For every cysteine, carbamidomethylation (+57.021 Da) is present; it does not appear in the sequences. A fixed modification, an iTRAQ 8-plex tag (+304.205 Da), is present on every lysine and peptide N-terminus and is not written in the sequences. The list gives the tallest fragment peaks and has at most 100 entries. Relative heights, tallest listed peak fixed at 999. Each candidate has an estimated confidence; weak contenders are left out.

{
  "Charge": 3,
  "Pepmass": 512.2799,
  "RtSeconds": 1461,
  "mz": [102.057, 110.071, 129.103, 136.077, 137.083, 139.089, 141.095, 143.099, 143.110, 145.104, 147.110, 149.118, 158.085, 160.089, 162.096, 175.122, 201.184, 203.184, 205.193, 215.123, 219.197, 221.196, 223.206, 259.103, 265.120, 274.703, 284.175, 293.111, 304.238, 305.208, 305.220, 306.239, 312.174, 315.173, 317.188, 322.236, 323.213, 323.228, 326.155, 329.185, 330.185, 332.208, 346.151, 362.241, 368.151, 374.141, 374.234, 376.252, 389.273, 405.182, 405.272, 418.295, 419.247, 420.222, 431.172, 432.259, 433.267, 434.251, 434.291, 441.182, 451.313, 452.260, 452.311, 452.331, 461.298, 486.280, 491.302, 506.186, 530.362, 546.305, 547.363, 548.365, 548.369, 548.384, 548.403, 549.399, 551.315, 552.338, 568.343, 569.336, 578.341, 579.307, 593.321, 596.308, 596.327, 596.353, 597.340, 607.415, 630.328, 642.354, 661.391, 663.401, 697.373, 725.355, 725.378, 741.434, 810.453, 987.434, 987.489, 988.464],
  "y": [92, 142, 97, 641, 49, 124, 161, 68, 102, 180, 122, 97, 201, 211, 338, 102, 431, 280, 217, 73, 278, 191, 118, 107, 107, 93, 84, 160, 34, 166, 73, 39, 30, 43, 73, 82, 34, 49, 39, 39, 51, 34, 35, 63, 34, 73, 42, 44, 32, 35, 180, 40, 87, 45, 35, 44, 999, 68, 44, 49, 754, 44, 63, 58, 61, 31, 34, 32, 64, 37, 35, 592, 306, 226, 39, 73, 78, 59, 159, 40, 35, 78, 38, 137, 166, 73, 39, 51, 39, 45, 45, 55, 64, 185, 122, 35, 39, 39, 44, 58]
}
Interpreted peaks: 451.313 [y1] | 548.369 [y2] | 663.401 [y3] | 332.208 [y3(2+)] | 810.453 [y4] | 433.267 [b1] | 596.327 [b2] | 725.378 [b3] | 987.489 [b5] | 434.291 [y1-NH3] | 530.362 [y2-H2O] | 579.307 [b2-NH3] | 405.272 [a1] | 568.343 [a2] | 697.373 [a3] | 136.077 [immonium Y]
Peptide call: QYEFDPK 99%
Modifications: only the fixed ones
Precursor error: -7.2 ppm
Intensity explained: 32%
Cleavages seen: 6 of 6
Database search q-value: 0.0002
From protein: interstitial collagenase (MMP1, A0ABI7YIQ9)
Measured neutral mass: 1533.818 Da
Stretches of unproven order: none

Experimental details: The sample under study is from Felis catus. The sample: time: 7 days post-infection. Proteins were cut into peptides with trypsin. MS instrument: TripleTOF 5600.